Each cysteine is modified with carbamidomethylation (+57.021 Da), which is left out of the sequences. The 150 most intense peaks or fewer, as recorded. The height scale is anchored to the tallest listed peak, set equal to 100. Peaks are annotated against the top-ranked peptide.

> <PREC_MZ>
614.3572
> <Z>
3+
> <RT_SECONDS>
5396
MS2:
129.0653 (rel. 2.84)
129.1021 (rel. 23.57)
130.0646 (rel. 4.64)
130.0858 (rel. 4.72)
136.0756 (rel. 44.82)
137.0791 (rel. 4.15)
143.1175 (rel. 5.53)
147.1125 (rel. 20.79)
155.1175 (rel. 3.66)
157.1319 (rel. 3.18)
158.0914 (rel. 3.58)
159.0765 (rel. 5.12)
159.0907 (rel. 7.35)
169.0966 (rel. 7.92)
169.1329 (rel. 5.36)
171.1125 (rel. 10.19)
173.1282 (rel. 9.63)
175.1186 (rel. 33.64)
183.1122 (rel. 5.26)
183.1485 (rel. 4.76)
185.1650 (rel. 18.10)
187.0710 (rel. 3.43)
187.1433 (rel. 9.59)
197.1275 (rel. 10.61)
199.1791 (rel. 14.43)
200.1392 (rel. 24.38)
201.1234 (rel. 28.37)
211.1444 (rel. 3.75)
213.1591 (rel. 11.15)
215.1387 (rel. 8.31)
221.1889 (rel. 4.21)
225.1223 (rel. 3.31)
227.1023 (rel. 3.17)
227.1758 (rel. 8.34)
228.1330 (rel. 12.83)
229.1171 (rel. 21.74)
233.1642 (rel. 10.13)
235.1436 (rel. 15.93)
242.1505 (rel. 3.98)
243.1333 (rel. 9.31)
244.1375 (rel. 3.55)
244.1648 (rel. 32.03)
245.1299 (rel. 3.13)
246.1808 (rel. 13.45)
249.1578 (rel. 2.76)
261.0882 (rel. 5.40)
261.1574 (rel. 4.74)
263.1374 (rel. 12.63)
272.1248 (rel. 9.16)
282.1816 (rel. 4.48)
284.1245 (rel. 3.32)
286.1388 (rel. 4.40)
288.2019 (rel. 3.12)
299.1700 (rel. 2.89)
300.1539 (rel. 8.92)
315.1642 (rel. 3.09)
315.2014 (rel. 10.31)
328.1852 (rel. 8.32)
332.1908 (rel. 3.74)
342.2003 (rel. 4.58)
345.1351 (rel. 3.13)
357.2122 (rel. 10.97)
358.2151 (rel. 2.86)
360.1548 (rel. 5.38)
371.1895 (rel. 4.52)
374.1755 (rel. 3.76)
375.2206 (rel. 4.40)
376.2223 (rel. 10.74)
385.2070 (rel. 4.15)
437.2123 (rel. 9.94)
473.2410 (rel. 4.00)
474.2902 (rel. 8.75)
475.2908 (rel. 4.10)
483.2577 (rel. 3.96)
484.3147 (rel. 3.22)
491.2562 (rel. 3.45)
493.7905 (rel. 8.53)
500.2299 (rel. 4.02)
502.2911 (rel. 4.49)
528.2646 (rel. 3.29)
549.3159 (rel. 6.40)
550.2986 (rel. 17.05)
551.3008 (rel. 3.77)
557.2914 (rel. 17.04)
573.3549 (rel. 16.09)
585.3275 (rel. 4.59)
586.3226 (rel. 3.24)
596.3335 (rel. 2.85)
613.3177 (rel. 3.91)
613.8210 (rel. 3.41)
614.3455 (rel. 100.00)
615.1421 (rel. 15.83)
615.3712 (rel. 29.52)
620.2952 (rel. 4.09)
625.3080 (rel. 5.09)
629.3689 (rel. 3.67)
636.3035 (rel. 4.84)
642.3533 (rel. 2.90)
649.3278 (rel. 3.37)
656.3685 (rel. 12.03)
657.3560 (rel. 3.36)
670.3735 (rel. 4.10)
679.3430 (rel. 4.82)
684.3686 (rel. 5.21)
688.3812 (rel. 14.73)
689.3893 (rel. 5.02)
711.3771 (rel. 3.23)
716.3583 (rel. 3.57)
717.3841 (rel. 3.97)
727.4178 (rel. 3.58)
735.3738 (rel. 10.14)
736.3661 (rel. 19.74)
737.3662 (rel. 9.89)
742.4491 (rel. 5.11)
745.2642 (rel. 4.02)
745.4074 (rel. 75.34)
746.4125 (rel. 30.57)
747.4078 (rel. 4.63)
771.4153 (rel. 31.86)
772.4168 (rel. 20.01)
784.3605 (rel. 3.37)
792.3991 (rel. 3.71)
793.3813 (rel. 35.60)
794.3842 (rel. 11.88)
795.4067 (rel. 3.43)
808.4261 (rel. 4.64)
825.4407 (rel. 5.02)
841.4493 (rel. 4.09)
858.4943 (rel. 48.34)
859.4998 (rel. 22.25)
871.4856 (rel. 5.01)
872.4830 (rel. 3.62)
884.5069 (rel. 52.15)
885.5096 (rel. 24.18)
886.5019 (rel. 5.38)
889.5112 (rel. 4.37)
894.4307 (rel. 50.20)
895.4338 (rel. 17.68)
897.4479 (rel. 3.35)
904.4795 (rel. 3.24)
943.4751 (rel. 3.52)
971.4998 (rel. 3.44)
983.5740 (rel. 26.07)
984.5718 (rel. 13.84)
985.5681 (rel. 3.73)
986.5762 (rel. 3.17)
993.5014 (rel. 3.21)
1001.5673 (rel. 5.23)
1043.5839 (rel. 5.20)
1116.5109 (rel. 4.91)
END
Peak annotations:
m/z 745.41: y7
m/z 884.51: b8
m/z 858.49: y8
m/z 771.42: b7
m/z 746.41: y7 isotope
m/z 983.57: b9
m/z 885.51: b8 isotope
m/z 129.10: y1-H2O
m/z 859.50: y8 isotope
m/z 147.11: y1
m/z 772.42: b7 isotope
m/z 573.35: y5
m/z 688.38: y6
m/z 984.57: b9 isotope
m/z 246.18: y2
m/z 357.21: y3-H2O
m/z 197.13: b2-H2O
m/z 187.14: a2
m/z 272.12: internal GDV
m/z 474.29: y4
m/z 328.19: internal DLV
m/z 215.14: b2
m/z 684.37: y13-H2O(2+)
m/z 689.39: y6 isotope
m/z 130.09: y1-NH3
m/z 371.19: internal GDVV
m/z 286.14: internal LGD
m/z 375.22: y3
m/z 385.21: internal VLGD
m/z 475.29: y4 isotope
m/z 670.37: y6-H2O
m/z 985.57: b9 2nd isotope
m/z 986.58: b9 3rd isotope
m/z 358.22: y3-H2O isotope
Candidate peptides:
* LTLKAEDLVLGDVVEVK (0.99)
PTMs: none
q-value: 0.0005
Precursor neutral mass: 1840.050 Da
Order taken from the database: L1-T2, L3-D7

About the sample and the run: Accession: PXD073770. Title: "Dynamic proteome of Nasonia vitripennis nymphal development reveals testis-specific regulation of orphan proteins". Species of origin: Nasonia vitripennis. Enzyme: trypsin. Mass spectrometer: Q Exactive HF.